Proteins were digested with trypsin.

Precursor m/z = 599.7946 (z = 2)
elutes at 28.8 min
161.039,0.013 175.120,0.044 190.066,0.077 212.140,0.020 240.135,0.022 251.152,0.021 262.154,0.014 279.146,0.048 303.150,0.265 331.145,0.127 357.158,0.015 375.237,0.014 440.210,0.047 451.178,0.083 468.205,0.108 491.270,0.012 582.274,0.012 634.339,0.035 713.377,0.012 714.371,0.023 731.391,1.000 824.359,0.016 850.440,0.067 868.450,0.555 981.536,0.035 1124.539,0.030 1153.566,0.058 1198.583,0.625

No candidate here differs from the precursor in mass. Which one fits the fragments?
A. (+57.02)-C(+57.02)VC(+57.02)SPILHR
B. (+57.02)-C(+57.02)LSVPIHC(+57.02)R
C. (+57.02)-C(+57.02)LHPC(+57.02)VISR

Candidate C, (+57.02)-C(+57.02)LHPC(+57.02)VISR.

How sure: 90%
Peaks accounted for:
  175.120 y1
  190.066 a1
  251.152 int(LH)
  262.154 y2
  303.150 a2
  331.145 b2
  375.237 y3
  440.210 a3
  468.205 b3
  491.270 y8^2+
  634.339 y5
  713.377 y6-18
  714.371 y6-17
  731.391 y6
  824.359 b6
  850.440 y7-18
  868.450 y7
  981.536 y8
  1198.583 parent